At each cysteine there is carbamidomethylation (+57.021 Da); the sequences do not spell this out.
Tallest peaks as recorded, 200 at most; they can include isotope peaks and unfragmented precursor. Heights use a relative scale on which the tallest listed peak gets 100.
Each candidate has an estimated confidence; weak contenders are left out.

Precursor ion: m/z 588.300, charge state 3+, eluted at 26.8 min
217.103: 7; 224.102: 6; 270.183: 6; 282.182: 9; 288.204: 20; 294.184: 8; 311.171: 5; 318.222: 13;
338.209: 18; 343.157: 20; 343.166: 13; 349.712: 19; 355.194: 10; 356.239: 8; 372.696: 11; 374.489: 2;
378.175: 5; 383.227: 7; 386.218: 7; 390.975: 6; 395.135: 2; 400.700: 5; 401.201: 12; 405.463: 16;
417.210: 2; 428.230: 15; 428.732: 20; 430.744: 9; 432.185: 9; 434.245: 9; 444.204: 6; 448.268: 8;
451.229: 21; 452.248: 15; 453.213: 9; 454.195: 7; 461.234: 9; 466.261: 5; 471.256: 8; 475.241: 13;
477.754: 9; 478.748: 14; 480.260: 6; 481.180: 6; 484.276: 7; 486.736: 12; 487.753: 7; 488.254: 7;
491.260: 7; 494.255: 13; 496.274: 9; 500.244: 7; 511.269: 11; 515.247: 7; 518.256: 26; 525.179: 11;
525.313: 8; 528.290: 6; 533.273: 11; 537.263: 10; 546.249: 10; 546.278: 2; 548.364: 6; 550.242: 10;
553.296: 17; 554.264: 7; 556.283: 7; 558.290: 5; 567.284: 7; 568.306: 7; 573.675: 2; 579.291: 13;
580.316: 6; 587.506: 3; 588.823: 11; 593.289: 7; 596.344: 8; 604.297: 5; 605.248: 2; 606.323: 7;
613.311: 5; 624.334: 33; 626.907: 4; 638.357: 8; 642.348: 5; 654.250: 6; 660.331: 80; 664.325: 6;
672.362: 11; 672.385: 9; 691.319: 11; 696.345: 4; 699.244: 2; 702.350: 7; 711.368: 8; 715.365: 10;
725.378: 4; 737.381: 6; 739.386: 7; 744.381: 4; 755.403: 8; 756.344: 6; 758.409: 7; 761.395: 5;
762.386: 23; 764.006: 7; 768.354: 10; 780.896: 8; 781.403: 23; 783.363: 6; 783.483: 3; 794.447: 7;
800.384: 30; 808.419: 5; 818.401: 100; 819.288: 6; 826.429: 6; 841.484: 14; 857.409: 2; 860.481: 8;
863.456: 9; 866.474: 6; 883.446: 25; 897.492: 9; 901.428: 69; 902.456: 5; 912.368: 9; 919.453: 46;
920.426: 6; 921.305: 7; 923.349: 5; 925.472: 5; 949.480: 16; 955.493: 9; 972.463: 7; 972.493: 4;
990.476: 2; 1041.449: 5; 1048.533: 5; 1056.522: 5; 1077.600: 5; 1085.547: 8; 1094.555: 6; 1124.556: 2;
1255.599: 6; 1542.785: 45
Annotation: 288.204 [y2 +IR] | 518.256 [y4 +DD] | 660.331 [y6 +AA] | 818.401 [y8 +GT] | 919.453 [y9 +T] | 990.476 [y10 +A] | 780.896 [y16^2] | 484.276 [b5] | 672.362 [b7 +TS] | 500.244 [y4-H2O] | 800.384 [y8-H2O] | 400.700 [y8-H2O^2] | 901.428 [y9-H2O] | 451.229 [y9-H2O^2] | 972.463 [y10-H2O] | 486.736 [y10-H2O^2] | 537.263 [y11-H2O^2] | 1542.785 [y16-H2O] | 466.261 [b5-H2O] | 755.403 [b8-H2O] | 826.429 [b9-H2O] | 1085.547 [b12-H2O] | 282.182 [internal PIA] | 383.227 [internal TPIA]
Suggested sequence: TTPIATSTATGTAADDIR - 0.90
Mods: none
Molecular formula: C72H123N21O30
Source protein: Autotransporter protein (CCNA_00290, A0A0H3C5K7)
Position in protein: 37-54
Observed mass: 1761.878 Da
Order taken from the database: P3-A5, T6-S7, G11-T12, I17-R18

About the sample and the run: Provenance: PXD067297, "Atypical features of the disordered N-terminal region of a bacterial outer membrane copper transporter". Organism: Caulobacter vibrioides NA1000. Conditions of this sample: strain: NA1000; medium: PYE. Digestion of the proteins employed trypsin. Run on timsTOF Pro.